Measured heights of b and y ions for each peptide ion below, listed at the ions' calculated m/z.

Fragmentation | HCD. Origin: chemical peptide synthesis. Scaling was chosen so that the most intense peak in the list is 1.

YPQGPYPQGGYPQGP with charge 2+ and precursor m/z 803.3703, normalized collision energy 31
	pico m/z 116.07, int. 0.360 <y1>
	pico m/z 173.09, int. 0.620 <y2>
	pico m/z 261.12, int. 0.040 <b2>
	pico m/z 301.15, int. 0.070 <y3>
	pico m/z 389.18, int. 0.050 <b3>
	pico m/z 398.20, int. 1.000 <y4>
	pico m/z 543.26, int. 0.140 <b5>
	pico m/z 561.27, int. 0.040 <y5>
	pico m/z 706.32, int. 0.230 <b6>
	pico m/z 900.42, int. 0.080 <y9>
	pico m/z 931.43, int. 0.130 <b8>
	pico m/z 988.45, int. 0.040 <b9>
	pico m/z 1045.47, int. 0.390 <b10>
	pico m/z 1208.54, int. 0.750 <b11>
	pico m/z 1433.65, int. 0.130 <b13>

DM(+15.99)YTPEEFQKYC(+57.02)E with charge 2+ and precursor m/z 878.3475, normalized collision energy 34
	pico m/z 148.06, int. 0.030 <y1>
	pico m/z 263.07, int. 1.000 <b2>
	pico m/z 308.09, int. 0.250 <y2>
	pico m/z 426.13, int. 0.260 <b3>
	pico m/z 471.15, int. 0.050 <y3>
	pico m/z 527.18, int. 0.150 <b4>
	pico m/z 599.25, int. 0.230 <y4>
	pico m/z 615.26, int. 0.050 <y9^2+>
	pico m/z 727.31, int. 0.070 <y5>
	pico m/z 874.38, int. 0.040 <y6>
	pico m/z 1003.42, int. 0.040 <y7>
	pico m/z 1132.46, int. 0.010 <y8>
	pico m/z 1229.51, int. 0.150 <y9>
	pico m/z 1330.56, int. 0.020 <y10>

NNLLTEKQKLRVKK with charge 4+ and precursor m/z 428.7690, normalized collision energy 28
	pico m/z 147.11, int. 0.140 <y1>
	pico m/z 229.09, int. 0.190 <b2>
	pico m/z 275.21, int. 0.020 <y2>
	pico m/z 322.23, int. 0.020 <y5^2+>
	pico m/z 342.18, int. 0.050 <b3>
	pico m/z 343.24, int. 0.040 <y8^3+>
	pico m/z 386.28, int. 0.030 <y6^2+>
	pico m/z 419.94, int. 0.730 <y10^3+>
	pico m/z 446.93, int. 0.050 <b11^3+>
	pico m/z 450.31, int. 0.080 <y7^2+>
	pico m/z 457.63, int. 1.000 <y11^3+>
	pico m/z 495.33, int. 0.630 <y12^3+>
	pico m/z 514.36, int. 0.130 <y8^2+>
	pico m/z 522.65, int. 0.130 <b13^3+>
	pico m/z 533.34, int. 0.290 <y13^3+>
	pico m/z 535.30, int. 0.030 <b9^2+>
	pico m/z 578.88, int. 0.120 <y9^2+>
	pico m/z 629.40, int. 0.510 <y10^2+>
	pico m/z 643.46, int. 0.020 <y5>
	pico m/z 685.95, int. 0.280 <y11^2+>
	pico m/z 742.49, int. 0.020 <y12^2+>
	pico m/z 899.61, int. 0.020 <y7>

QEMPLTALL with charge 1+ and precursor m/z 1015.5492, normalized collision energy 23
	pico m/z 258.11, int. 0.030 <b2>
	pico m/z 389.15, int. 0.100 <b3>
	pico m/z 417.27, int. 0.030 <y4>
	pico m/z 486.20, int. 0.020 <b4>
	pico m/z 599.29, int. 0.150 <b5>
	pico m/z 627.41, int. 1.000 <y6>
	pico m/z 700.33, int. 0.230 <b6>
	pico m/z 758.45, int. 0.230 <y7>
	pico m/z 771.37, int. 0.630 <b7>
	pico m/z 884.45, int. 0.790 <b8>

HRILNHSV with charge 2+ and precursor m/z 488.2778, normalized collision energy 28
	pico m/z 118.09, int. 0.030 <y1>
	pico m/z 205.12, int. 0.320 <y2>
	pico m/z 294.17, int. 0.090 <b2>
	pico m/z 342.18, int. 0.120 <y3>
	pico m/z 386.22, int. 0.860 <b6^2+>
	pico m/z 429.74, int. 1.000 <b7^2+>
	pico m/z 456.22, int. 0.060 <y4>
	pico m/z 520.34, int. 0.120 <b4>
	pico m/z 634.38, int. 0.600 <b5>
	pico m/z 771.44, int. 0.270 <b6>

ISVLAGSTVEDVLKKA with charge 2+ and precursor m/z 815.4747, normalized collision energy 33
	pico m/z 201.12, int. 0.535 <b2>
	pico m/z 218.15, int. 0.396 <y2>
	pico m/z 300.19, int. 0.931 <b3>
	pico m/z 346.24, int. 0.345 <y3>
	pico m/z 413.28, int. 0.207 <b4>
	pico m/z 459.33, int. 0.259 <y4>
	pico m/z 484.31, int. 0.069 <b5>
	pico m/z 541.33, int. 0.017 <b6>
	pico m/z 558.40, int. 0.172 <y5>
	pico m/z 573.82, int. 0.103 <y11^2+>
	pico m/z 609.34, int. 0.190 <y12^2+>
	pico m/z 628.37, int. 0.017 <b7>
	pico m/z 665.88, int. 0.328 <y13^2+>
	pico m/z 673.42, int. 0.121 <y6>
	pico m/z 715.42, int. 0.138 <y14^2+>
	pico m/z 758.93, int. 0.121 <y15^2+>
	pico m/z 802.47, int. 0.172 <y7>
	pico m/z 901.54, int. 0.138 <y8>
	pico m/z 1002.58, int. 0.155 <y9>
	pico m/z 1072.55, int. 0.017 <b11>
	pico m/z 1089.61, int. 0.207 <y10>
	pico m/z 1146.64, int. 1.000 <y11>
	pico m/z 1217.67, int. 0.845 <y12>
	pico m/z 1330.76, int. 0.345 <y13>
	pico m/z 1429.83, int. 0.052 <y14>
	pico m/z 1516.86, int. 0.034 <y15>

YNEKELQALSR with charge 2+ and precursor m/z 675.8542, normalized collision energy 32
	pico m/z 175.12, int. 0.130 <y1>
	pico m/z 262.15, int. 0.140 <y2>
	pico m/z 278.11, int. 0.430 <b2>
	pico m/z 375.24, int. 0.110 <y3>
	pico m/z 407.16, int. 0.160 <b3>
	pico m/z 446.27, int. 0.270 <y4>
	pico m/z 472.78, int. 0.190 <y8^2+>
	pico m/z 535.25, int. 0.030 <b4>
	pico m/z 537.30, int. 0.150 <y9^2+>
	pico m/z 574.33, int. 0.350 <y5>
	pico m/z 594.32, int. 0.310 <y10^2+>
	pico m/z 664.29, int. 0.130 <b5>
	pico m/z 687.41, int. 0.620 <y6>
	pico m/z 777.38, int. 0.060 <b6>
	pico m/z 816.46, int. 1.000 <y7>
	pico m/z 905.44, int. 0.020 <b7>
	pico m/z 944.55, int. 0.490 <y8>
	pico m/z 976.47, int. 0.020 <b8>
	pico m/z 1073.59, int. 0.320 <y9>
	pico m/z 1187.64, int. 0.040 <y10>

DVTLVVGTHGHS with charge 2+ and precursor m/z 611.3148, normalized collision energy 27
	pico m/z 106.05, int. 0.030 <y1>
	pico m/z 215.10, int. 0.280 <b2>
	pico m/z 243.11, int. 0.030 <y2>
	pico m/z 300.13, int. 0.070 <y3>
	pico m/z 316.15, int. 0.530 <b3>
	pico m/z 347.67, int. 0.030 <y7^2+>
	pico m/z 397.20, int. 0.080 <y8^2+>
	pico m/z 429.23, int. 0.470 <b4>
	pico m/z 437.19, int. 0.090 <y4>
	pico m/z 453.74, int. 0.120 <y9^2+>
	pico m/z 504.27, int. 0.480 <y10^2+>
	pico m/z 528.30, int. 0.370 <b5>
	pico m/z 538.24, int. 0.090 <y5>
	pico m/z 553.80, int. 0.040 <y11^2+>
	pico m/z 558.79, int. 0.140 <b11^2+>
	pico m/z 595.26, int. 0.730 <y6>
	pico m/z 627.37, int. 0.080 <b6>
	pico m/z 684.39, int. 0.010 <b7>
	pico m/z 694.33, int. 1.000 <y7>
	pico m/z 793.40, int. 0.700 <y8>
	pico m/z 906.48, int. 0.200 <y9>
	pico m/z 1007.53, int. 0.210 <y10>

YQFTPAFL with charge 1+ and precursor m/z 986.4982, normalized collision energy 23
	pico m/z 279.17, int. 0.070 <y2>
	pico m/z 292.13, int. 0.120 <b2>
	pico m/z 439.20, int. 0.080 <b3>
	pico m/z 447.26, int. 1.000 <y4>
	pico m/z 540.25, int. 0.200 <b4>
	pico m/z 548.31, int. 0.150 <y5>
	pico m/z 637.30, int. 0.010 <b5>
	pico m/z 695.38, int. 0.070 <y6>
	pico m/z 708.34, int. 0.120 <b6>
	pico m/z 855.40, int. 0.270 <b7>